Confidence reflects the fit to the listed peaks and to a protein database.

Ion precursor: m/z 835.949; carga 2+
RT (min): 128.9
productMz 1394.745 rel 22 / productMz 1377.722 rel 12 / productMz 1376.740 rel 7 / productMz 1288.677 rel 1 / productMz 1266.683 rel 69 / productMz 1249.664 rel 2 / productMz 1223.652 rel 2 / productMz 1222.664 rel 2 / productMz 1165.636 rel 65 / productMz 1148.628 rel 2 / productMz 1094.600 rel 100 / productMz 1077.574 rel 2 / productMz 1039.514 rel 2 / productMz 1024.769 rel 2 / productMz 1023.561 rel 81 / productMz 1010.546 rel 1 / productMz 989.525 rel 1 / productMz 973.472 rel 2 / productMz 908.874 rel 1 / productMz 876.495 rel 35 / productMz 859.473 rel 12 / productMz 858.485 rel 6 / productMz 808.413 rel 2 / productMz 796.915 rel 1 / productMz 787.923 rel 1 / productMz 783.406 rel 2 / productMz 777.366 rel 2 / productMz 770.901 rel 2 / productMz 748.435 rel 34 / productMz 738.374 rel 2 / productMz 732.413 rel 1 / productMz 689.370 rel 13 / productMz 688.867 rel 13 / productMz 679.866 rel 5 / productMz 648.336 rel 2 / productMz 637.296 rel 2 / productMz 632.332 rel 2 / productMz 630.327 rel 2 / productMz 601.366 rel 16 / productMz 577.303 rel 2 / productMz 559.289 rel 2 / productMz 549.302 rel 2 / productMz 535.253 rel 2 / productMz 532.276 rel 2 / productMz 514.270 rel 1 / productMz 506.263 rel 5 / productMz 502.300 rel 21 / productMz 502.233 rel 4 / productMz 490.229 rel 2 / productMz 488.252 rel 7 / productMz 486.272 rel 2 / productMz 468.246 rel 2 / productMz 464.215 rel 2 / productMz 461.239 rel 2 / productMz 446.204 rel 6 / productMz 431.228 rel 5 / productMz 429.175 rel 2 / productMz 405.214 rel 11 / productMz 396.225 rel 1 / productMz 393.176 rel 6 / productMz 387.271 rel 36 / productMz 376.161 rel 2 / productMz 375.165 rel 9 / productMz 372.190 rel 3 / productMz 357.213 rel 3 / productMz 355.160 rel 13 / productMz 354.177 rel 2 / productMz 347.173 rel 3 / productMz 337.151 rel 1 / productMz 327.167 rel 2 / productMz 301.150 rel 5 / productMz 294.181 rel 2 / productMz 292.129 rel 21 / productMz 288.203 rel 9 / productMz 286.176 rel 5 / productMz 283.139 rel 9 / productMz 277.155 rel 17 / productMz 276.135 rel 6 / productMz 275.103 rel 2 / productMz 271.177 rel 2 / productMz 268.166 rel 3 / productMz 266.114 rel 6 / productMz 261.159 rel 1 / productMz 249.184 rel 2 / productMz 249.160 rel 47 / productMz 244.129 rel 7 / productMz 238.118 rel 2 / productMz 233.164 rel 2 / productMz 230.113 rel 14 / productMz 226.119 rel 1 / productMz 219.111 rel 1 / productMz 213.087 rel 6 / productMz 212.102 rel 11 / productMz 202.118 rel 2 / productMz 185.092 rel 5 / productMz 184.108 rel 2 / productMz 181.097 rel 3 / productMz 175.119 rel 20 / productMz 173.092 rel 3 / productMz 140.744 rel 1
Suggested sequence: LYQTAAFQFVDVIR
ID confidence: confident
Modifications: none
Elemental formula: C79H119N19O21
Theoretical neutral mass: 1669.8828 Da
Matched intensity: 86%
Cleavages seen: 12 of 13
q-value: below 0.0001
Observed mass: 1669.883 Da
Ions assigned:
173.092,TA internal
175.119,y1
202.118,QT-CO internal
212.102,QT-H2O internal
219.111,AF internal
226.119,TAA-H2O internal
230.113,QT internal
244.129,TAA internal
249.160,a2
271.177,y2-NH3
276.135,FQ internal
277.155,b2
283.139,QTA-H2O internal
288.203,y2
292.129,YQ internal
301.150,QTA internal
347.173,AFQ internal
372.190,QTAA internal
375.165,YQT-H2O internal
387.271,y3
393.176,YQT internal
405.214,b3
461.239,FVDV internal
464.215,YQTA internal
488.252,b4-H2O
490.229,QFVD internal
502.300,y4
506.263,b4
549.302,a5
559.289,b5-H2O
577.303,b5
601.366,y5
630.327,b6-H2O
648.336,b6
688.867,y12-H2O++
689.370,y12-H2O++ 13C
748.435,y6
858.485,y7-H2O
859.473,y7-NH3
876.495,y7
1023.561,y8
1077.574,y9-NH3
1094.600,y9
1165.636,y10
1249.664,y11-NH3
1266.683,y11
1376.740,y12-H2O
1377.722,y12-NH3
1394.745,y12

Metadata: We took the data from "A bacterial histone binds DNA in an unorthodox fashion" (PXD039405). The proteins were cleaved with trypsin. Fragmentation = HCD.